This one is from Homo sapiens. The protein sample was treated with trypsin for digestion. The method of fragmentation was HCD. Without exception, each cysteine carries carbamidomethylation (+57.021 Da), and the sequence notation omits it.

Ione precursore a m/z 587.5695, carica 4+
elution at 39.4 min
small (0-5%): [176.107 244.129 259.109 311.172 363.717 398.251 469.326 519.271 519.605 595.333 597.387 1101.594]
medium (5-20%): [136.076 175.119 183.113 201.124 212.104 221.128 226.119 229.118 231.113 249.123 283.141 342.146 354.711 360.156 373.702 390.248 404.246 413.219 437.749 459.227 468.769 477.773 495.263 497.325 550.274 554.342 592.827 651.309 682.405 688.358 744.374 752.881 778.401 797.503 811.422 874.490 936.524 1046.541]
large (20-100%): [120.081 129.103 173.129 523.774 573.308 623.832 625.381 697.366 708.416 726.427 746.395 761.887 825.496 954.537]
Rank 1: LRQVGATVEFTVGDKPVNNFR
ID confidence: 99%
Precursor mass error: +1.9 ppm | Bond coverage: 15 of 20 | Protein's organism: Homo sapiens | Precursor neutral mass: 2346.249 Da | Stretches of unproven order: L1-Q3, P16-V17, N18-F20
Identified fragments: 120.081 [immonium F] | 173.129 [internal-TV-28] | 175.119 [y1] | 183.113 [internal-TV-18] | 201.124 [internal-TV] | 221.128 [internal-FT-28] | 229.118 [internal-VE] | 231.113 [internal-FT-18] | 244.129 [internal-DK] | 249.123 [internal-FT] | 311.172 [internal-PVN] | 354.711 [b7-18^2] | 363.717 [b7^2] | 373.702 [y6^2] | 398.251 [b3] | 404.246 [b8-18^2] | 437.749 [y7^2] | 468.769 [b9-18^2] | 469.326 [a4] | 477.773 [b9^2] | 495.263 [y8^2] | 497.325 [b4] | 523.774 [y9^2] | 550.274 [y4] | 554.342 [b5] | 573.308 [y10^2] | 592.827 [b11-18^2] | 597.387 [a6] | 623.832 [y11^2] | 625.381 [b6] | 688.358 [y12-18^2] | 697.366 [y12^2] | 708.416 [b7-18] | 726.427 [b7] | 746.395 [y6] | 752.881 [y13-18^2] | 761.887 [y13^2] | 797.503 [a8] | 811.422 [y14^2] | 825.496 [b8] | 874.490 [y7] | 936.524 [b9-18] | 954.537 [b9] | 1046.541 [y9]